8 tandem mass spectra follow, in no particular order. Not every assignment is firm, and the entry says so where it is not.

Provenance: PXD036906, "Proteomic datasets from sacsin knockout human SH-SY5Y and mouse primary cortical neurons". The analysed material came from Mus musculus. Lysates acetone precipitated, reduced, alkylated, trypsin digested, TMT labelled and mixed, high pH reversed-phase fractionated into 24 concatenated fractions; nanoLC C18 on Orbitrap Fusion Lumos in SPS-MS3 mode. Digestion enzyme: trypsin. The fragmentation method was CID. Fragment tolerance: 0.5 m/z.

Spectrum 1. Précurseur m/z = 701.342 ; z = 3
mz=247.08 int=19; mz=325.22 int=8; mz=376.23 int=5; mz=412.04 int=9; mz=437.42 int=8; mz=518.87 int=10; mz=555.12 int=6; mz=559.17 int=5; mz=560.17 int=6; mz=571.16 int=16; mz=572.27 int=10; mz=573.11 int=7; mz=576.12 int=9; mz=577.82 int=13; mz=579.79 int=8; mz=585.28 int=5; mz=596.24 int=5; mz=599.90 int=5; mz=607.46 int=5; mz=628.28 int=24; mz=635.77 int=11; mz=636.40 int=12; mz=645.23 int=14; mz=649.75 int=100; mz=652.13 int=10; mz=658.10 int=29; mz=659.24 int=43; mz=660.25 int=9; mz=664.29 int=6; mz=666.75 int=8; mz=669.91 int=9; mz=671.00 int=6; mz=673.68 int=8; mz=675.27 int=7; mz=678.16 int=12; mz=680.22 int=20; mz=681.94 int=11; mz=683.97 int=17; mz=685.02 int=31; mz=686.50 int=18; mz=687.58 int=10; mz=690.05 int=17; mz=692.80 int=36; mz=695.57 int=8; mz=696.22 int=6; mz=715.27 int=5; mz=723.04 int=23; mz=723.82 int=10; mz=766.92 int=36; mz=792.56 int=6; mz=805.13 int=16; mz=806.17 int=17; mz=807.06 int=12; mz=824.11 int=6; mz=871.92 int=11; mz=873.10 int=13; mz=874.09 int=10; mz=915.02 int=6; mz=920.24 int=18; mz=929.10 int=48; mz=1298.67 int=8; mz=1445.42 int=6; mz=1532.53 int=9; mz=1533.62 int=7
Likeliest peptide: (tmt)-ATENDIYNFFSPLNPM, 90%
Calculated monoisotopic mass: 2101.0029 Da
Cleavages seen: 8 of 15
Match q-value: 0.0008
Order not fixed by the main ion series: A1-N4, D5-I6, Y7-N8, P12-L13, P15-M16
Ions assigned:
| m/z | ion |
|---|---|
| 247.08 | y2 |
| 571.16 | y5 |
| 576.12 | b8++ |
| 628.28 | b4-NH3 |
| 645.23 | b4 |
| 649.75 | b9++ |
| 658.10 | y6 |
| 723.04 | b10++ |
| 805.13 | y7 |
| 871.92 | b13++ |
| 873.10 | b6 |

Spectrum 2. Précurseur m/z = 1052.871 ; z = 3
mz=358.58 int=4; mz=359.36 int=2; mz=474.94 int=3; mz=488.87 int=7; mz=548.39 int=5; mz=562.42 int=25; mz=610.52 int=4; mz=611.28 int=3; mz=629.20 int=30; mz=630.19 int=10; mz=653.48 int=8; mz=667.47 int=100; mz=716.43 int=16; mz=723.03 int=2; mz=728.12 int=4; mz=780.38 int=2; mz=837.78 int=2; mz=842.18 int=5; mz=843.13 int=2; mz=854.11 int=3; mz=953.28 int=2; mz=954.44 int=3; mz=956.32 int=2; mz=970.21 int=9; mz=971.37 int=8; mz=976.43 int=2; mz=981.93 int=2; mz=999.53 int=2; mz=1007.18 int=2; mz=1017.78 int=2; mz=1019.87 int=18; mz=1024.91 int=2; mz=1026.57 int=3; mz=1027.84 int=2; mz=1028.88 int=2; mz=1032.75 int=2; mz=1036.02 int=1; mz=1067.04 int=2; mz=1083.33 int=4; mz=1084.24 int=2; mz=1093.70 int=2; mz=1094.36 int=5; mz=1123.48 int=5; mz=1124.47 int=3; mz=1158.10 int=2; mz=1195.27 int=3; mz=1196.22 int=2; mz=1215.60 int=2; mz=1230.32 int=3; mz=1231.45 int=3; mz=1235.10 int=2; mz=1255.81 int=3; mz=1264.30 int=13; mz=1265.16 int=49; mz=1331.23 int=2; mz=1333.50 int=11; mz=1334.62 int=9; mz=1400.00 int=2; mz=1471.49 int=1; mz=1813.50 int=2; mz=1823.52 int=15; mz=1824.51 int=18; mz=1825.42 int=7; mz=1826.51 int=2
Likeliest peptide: (tmt)-EK(tmt)PYFPIPEDC(triox)TFIQNVPLEDR, 85%
Calculated monoisotopic mass: 3155.5891 Da
Cleavages seen: 13 of 21
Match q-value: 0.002
Order not fixed by the main ion series: E1-K2, P3-Y4, P8-E9, C11-T12, P18-R22
Ions assigned:
| m/z | ion |
|---|---|
| 358.58 | b2++ |
| 562.42 | b5++ |
| 610.52 | b6++ |
| 629.20 | y5 |
| 630.19 | y5 M+1 |
| 667.47 | b7++ |
| 716.43 | b2 |
| 728.12 | y6 |
| 780.38 | b9++ |
| 837.78 | b10++ |
| 842.18 | y7 |
| 843.13 | y7 M+1 |
| 970.21 | y8 |
| 976.43 | b4 |
| 1083.33 | y9 |
| 1084.24 | y9 M+1 |
| 1123.48 | b5 |
| 1124.47 | b5 M+1 |
| 1230.32 | y10 |
| 1231.45 | y10 M+1 |
| 1264.30 | b17++ |
| 1333.50 | b7 |
| 1334.62 | b7 M+1 |
| 1823.52 | y15 |
| 1824.51 | y15 M+1 |

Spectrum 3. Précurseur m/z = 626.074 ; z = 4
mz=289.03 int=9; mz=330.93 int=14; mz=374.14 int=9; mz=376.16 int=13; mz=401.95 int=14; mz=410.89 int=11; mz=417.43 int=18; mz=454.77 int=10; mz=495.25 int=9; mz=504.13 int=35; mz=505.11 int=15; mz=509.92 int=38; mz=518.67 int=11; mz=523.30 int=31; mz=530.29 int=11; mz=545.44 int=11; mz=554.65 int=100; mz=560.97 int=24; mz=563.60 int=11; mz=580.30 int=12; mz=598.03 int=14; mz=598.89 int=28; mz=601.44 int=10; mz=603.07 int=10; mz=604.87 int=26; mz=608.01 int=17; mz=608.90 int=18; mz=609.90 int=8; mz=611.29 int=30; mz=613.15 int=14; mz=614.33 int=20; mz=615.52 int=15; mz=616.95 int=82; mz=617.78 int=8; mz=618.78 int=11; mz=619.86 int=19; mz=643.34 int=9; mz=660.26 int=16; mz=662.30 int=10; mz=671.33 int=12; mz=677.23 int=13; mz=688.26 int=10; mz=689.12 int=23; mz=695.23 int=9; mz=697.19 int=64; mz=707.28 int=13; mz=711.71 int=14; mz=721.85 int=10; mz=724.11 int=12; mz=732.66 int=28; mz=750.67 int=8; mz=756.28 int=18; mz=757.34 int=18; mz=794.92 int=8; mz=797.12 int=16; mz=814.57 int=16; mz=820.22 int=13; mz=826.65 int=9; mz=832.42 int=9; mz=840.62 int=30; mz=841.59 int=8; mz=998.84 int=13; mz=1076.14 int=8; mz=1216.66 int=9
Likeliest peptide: (tmt)-NFESLSEAFSVASAAAALSQNR as its M+2 isotope, 99%
Calculated monoisotopic mass: 2498.2604 Da
Cleavages seen: 10 of 21
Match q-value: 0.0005
Order not fixed by the main ion series: N1-S4, S6-E7, F9-V11, S13-A16, S19-Q20, N21-R22
Ions assigned:
| m/z | ion |
|---|---|
| 289.03 | y2 |
| 504.13 | y4 |
| 505.11 | y4 M+1 |
| 530.29 | y11++ |
| 603.07 | b3-NH3 |
| 616.95 | y5 |
| 617.78 | y5 M+1 |
| 688.26 | y6 |
| 689.12 | b4-H2O |
| 697.19 | y14++ |
| 707.28 | b4 |
| 732.66 | y15++ |
| 756.28 | b12++ |
| 820.22 | b5 |
| 840.62 | y17++ |

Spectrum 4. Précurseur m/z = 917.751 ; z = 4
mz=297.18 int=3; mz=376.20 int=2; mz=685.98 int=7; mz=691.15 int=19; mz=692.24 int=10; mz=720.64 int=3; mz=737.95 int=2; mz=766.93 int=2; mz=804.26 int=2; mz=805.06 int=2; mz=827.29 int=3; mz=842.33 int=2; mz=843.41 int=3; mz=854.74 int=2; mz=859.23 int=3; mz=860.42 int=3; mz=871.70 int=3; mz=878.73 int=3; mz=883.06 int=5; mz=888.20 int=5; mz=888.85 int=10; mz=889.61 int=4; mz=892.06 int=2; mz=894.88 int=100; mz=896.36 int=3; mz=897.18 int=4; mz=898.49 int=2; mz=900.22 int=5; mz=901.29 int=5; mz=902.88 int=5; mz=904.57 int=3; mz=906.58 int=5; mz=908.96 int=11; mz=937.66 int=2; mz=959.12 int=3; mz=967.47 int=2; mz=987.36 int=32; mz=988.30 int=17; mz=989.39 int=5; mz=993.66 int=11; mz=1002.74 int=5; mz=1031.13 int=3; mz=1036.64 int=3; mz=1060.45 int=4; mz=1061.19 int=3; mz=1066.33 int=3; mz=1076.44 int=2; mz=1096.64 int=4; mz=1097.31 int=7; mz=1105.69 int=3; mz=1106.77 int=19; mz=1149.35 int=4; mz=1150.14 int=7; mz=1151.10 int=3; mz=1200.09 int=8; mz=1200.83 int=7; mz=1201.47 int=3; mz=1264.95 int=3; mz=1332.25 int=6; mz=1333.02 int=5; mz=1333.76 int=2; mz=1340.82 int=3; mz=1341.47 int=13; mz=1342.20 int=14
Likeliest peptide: none found

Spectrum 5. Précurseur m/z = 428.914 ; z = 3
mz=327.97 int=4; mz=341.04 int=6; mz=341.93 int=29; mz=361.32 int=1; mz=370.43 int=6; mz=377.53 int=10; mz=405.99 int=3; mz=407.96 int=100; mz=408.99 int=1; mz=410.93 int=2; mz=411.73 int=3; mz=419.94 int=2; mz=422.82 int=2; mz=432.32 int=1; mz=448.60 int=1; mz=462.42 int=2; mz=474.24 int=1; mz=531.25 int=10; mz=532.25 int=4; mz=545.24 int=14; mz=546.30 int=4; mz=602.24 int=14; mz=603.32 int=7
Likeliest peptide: (tmt)-MALHAGLWR as its M+1 isotope, 99%
Calculated monoisotopic mass: 1282.7171 Da
Cleavages seen: 4 of 8
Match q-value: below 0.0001
Order not fixed by the main ion series: M1-L3, L7-R9
Ions assigned:
| m/z | ion |
|---|---|
| 341.93 | b4++ |
| 370.43 | y6++ |
| 377.53 | b5++ |
| 405.99 | b6++ |
| 531.25 | y4 |
| 532.25 | y4 M+1 |
| 545.24 | b3 |
| 546.30 | b3 M+1 |
| 602.24 | y5 |
| 603.32 | y5 M+1 |

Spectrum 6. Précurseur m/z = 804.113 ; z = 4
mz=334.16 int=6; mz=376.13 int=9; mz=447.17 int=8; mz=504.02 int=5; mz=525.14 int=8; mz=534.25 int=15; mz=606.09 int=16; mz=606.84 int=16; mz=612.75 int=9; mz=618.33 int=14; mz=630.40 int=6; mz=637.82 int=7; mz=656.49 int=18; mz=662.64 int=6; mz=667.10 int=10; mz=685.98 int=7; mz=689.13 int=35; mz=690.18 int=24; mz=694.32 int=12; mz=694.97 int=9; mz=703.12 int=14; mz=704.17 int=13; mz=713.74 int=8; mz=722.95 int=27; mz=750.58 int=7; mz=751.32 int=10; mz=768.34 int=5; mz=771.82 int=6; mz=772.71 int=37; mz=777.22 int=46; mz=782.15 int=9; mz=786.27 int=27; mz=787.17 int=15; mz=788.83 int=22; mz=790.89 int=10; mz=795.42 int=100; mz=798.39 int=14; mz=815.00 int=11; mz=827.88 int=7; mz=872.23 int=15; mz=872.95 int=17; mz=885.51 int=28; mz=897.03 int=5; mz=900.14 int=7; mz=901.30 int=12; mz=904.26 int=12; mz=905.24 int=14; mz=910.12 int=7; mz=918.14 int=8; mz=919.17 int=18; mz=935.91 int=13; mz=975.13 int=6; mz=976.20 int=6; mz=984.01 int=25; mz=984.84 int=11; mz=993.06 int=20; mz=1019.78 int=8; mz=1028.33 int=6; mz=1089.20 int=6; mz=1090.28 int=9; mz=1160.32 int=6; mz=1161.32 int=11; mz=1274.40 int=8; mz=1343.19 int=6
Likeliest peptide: (tmt)-YADC(cam)ASC(cam)TANTN(deam)GC(cam)QWC(cam)DDK(tmt)K(tmt), 50%
Ions assigned:
| m/z | ion |
|---|---|
| 376.13 | y1 |
| 662.64 | y12+++ |
| 722.95 | b11++ |
| 827.88 | y9++ |
| 885.51 | y10++ |
| 935.91 | y11++ |
| 984.01 | y12-H2O++ |
| 993.06 | y12++ |

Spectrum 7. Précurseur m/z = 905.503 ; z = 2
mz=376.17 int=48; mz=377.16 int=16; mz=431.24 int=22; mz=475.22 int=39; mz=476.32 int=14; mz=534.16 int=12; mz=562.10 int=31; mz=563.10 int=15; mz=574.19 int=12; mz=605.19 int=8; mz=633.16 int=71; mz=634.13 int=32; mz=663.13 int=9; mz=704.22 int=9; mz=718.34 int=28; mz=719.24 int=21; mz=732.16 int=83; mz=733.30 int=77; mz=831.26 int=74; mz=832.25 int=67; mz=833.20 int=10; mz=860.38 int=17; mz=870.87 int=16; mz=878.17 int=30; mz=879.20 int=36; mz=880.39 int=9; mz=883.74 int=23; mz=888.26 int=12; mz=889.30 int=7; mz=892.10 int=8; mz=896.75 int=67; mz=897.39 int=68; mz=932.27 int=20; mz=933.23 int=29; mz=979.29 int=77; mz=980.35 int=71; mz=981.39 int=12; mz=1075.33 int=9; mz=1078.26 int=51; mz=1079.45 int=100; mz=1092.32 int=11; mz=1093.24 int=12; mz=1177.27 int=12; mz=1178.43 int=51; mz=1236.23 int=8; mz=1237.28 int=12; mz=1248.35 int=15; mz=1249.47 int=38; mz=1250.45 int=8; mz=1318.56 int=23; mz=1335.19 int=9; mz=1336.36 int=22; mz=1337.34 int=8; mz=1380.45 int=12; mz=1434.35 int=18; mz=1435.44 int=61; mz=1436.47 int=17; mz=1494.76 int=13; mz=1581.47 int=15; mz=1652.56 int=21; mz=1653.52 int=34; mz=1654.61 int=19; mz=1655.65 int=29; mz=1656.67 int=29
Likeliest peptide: (tmt)-SNMAVVTC(cam)GSVVK(tmt), 99%
Calculated monoisotopic mass: 1808.9894 Da
Cleavages seen: 10 of 12
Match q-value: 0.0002
Order not fixed by the main ion series: S1-N2, G9-S10
Ions assigned:
| m/z | ion |
|---|---|
| 376.17 | y1 |
| 377.16 | y1 M+1 |
| 431.24 | b2 |
| 475.22 | y2 |
| 476.32 | y2 M+1 |
| 534.16 | a3 |
| 562.10 | b3 |
| 563.10 | b3 M+1 |
| 574.19 | y3 |
| 605.19 | a4 |
| 633.16 | b4 |
| 634.13 | b4 M+1 |
| 704.22 | a5 |
| 718.34 | y5 |
| 732.16 | b5 |
| 831.26 | b6 |
| 860.38 | y6-H2O |
| 878.17 | y6 |
| 896.75 | parent-H2O++ |
| 932.27 | b7 |
| 979.29 | y7 |
| 1075.33 | b8-NH3 |
| 1078.26 | y8 |
| 1092.32 | b8 |
| 1177.27 | y9 |
| 1236.23 | b10 |
| 1248.35 | y10 |
| 1318.56 | b11-NH3 |
| 1434.35 | b12 |

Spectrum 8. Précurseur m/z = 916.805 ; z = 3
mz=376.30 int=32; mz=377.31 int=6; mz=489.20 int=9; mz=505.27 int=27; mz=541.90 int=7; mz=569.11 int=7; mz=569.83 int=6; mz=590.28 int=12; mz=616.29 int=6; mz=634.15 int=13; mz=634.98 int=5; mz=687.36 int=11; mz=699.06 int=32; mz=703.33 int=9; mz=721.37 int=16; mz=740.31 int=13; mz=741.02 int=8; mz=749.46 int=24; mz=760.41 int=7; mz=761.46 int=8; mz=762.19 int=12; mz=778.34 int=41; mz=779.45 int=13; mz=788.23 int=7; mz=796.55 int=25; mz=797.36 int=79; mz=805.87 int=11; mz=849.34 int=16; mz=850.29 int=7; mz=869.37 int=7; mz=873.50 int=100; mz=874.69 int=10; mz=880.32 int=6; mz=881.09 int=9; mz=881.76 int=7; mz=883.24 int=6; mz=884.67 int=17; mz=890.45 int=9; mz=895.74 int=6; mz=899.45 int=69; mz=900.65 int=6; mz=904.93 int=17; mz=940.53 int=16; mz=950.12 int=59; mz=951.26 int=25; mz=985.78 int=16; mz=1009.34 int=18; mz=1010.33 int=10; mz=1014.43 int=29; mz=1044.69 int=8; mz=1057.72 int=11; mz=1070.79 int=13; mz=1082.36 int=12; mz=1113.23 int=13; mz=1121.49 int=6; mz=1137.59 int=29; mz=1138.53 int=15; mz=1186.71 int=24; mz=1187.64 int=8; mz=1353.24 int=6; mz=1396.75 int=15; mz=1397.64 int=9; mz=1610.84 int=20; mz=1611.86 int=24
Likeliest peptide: (tmt)-TLGSVTYMSQVTIQC(cam)AGSEEK(tmt) as its M+1 isotope, 99%
Calculated monoisotopic mass: 2746.3923 Da
Cleavages seen: 13 of 20
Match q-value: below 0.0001
Order not fixed by the main ion series: T1-V5, Y7-M8, S9-V11
Ions assigned:
| m/z | ion |
|---|---|
| 376.30 | y1 |
| 377.31 | y1 M+1 |
| 505.27 | y2 |
| 541.90 | b8++ |
| 569.11 | y8++ |
| 616.29 | y3-H2O |
| 634.15 | y3 |
| 634.98 | y3 M+1 |
| 687.36 | b5 |
| 699.06 | b11++ |
| 703.33 | y4-H2O |
| 721.37 | y4 |
| 740.31 | b12-H2O++ |
| 749.46 | b12++ |
| 761.46 | y5-NH3 |
| 778.34 | y5 |
| 779.45 | y5 M+1 |
| 788.23 | b6 |
| 797.36 | b13-H2O++ |
| 805.87 | b13++ |
| 849.34 | y6 |
| 850.29 | y6 M+1 |
| 950.12 | b15++ |
| 985.78 | b16++ |
| 1009.34 | y7 |
| 1010.33 | y7 M+1 |
| 1014.43 | b17++ |
| 1057.72 | b18++ |
| 1082.36 | b8 |
| 1113.23 | b19-H2O++ |
| 1137.59 | y8 |
| 1138.53 | y8 M+1 |
| 1186.71 | b20++ |
| 1396.75 | b11 |
| 1397.64 | b11 M+1 |
| 1610.84 | b13 |
| 1611.86 | b13 M+1 |